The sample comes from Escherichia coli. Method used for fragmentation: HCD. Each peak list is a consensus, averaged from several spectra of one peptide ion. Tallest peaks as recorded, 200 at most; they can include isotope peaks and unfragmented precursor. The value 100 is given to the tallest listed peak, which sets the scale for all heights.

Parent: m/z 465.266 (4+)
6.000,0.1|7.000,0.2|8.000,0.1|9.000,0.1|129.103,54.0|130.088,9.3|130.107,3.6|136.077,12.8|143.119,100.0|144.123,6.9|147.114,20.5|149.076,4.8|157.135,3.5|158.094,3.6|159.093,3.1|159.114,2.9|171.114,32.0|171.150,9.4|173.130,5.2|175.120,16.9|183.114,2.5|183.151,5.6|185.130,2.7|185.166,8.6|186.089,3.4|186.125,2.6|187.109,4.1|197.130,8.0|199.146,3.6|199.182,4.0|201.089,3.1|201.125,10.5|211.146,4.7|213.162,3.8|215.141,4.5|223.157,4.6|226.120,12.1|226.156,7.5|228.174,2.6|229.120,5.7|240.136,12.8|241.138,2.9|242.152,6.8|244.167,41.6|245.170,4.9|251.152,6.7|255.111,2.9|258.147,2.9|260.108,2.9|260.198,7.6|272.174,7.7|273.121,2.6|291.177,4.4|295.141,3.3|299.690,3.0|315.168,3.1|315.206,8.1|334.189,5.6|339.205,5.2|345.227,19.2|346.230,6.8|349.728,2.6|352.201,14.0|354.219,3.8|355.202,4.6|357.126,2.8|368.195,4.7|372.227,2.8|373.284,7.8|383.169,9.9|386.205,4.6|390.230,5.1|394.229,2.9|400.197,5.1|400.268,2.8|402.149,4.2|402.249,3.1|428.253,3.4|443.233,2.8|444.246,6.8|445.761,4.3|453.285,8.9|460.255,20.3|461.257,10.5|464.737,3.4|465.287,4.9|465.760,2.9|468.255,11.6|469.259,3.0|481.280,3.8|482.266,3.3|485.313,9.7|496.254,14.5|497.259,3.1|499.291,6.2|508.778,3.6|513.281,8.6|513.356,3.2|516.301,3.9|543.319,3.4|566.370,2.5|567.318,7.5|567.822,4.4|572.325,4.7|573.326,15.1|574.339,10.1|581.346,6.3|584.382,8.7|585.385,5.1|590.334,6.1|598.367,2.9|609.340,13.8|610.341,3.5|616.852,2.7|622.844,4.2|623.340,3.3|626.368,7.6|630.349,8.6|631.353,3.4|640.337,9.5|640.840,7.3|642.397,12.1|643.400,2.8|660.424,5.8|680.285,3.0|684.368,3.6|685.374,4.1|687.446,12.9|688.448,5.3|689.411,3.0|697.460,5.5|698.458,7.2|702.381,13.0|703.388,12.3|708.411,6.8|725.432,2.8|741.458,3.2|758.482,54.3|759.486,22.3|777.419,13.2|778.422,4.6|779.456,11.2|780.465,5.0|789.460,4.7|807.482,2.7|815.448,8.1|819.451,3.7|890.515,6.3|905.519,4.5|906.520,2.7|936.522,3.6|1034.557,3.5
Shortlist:
1) QDRLIVVEKFSVEAPK (prob. 99%)
Elemental formula: C84H140N22O25; Explained intensity: 26%; Cleavages seen: 13 of 15; Protein: Large ribosomal subunit protein uL4 (rplD, P60723); Residues: 115-130; Species: Escherichia coli
Peak identities:
  129.103 y1-H2O
  244.167 y2
  147.114 y1
  496.254 b4-NH3
  609.340 b5-NH3
  777.419 y7
  383.169 b3-NH3
  130.088 y1-NH3
  513.281 b4
  630.349 y6
  315.206 y3
  626.368 b5
  226.156 y2-H2O
  567.318 y10++
  444.246 y4
  708.411 b6-NH3
  400.197 b3
  245.170 y2 iso1
  778.422 y7 iso1
  905.519 y8
  567.822 y10++ iso1
  354.219 b6-H2O++
  130.107 y1-H2O iso1
  508.778 y9-H2O++
  936.522 b8-NH3
  610.341 b5-NH3 iso1
  1034.557 y9
  631.353 y6 iso1
  543.319 y5
  497.259 b4-NH3 iso1
  598.367 a5
  725.432 b6
  906.520 y8 iso1
  616.852 y11++
  807.482 b7-NH3